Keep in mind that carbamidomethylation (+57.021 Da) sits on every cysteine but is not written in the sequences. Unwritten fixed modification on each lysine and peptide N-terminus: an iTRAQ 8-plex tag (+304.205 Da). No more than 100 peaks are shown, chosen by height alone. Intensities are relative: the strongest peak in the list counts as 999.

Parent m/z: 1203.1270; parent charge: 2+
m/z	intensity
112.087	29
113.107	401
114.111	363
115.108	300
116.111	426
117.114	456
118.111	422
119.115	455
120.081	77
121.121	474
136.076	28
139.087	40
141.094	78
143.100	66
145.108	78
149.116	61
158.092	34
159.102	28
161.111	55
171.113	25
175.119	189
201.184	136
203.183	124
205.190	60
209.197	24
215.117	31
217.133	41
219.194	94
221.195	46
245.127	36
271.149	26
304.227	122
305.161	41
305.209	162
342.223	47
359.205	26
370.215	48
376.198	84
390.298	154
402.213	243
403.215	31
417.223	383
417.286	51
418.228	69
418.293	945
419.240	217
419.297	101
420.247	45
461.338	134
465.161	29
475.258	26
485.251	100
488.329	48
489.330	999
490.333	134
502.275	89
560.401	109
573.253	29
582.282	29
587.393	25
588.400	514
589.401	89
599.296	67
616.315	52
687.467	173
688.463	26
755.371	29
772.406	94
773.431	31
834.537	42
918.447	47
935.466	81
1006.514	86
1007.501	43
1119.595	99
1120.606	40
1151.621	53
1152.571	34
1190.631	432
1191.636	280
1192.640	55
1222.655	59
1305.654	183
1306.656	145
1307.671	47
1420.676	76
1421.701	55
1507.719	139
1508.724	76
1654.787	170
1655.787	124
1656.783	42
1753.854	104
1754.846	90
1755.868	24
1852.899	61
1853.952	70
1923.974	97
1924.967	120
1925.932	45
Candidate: LAVVFSDDALAYGVNM[Oxidation]PFR
Estimated confidence: very high, 99%
Modifications: oxidation on M16 | Precursor error: -0.4 ppm | Share of listed intensity explained: 78% | Protein's organism: Phaeodactylum tricornutum | Order not shown by the fragments: S6-D8, L10-M16, P17-F18
Assignments:
489.33	b2
418.29	b1
588.40	b3
121.12	tag reporter
117.11	tag reporter
119.12	tag reporter
1190.63	y11-64
116.11	tag reporter
118.11	tag reporter
113.11	tag reporter
114.11	tag reporter
115.11	tag reporter
1191.64	y11-64+i
402.21	y3-17
419.24	y3
175.12	y1
1305.65	y12-64
687.47	b4
1654.79	y15-64
305.21	whole tag
390.30	a1
1306.66	y12-64+i
1507.72	y14-64
461.34	a2
490.33	b2+i
1655.79	y15-64+i
560.40	a3
1753.85	y16-64
419.30	b1+i
1119.60	y10-64
772.41	y7-64
1754.85	y16-64+i
589.40	b3+i
502.28	y4-64
935.47	y8-64
1508.72	y14-64+i
1420.68	y13-64
1222.66	b9
1192.64	y11-64+2i
1151.62	b8
616.32	y5-64
420.25	y3+i
1656.78	y15-64+2i
834.54	b5
217.13	int PF-28
305.16	y2-17
1120.61	y10-64+i
245.13	int PF
158.09	y1-17
403.22	y3-17+i
112.09	immonium R-17
465.16	int FSDD
136.08	immonium Y
171.11	int AV

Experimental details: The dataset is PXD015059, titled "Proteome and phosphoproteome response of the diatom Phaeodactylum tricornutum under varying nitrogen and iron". Species of origin: Phaeodactylum tricornutum. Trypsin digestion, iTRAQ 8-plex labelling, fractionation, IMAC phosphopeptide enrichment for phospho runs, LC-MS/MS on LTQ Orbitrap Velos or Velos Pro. Peptides were produced with trypsin as the protease. The experiment used LTQ Orbitrap Velos as its mass spectrometer.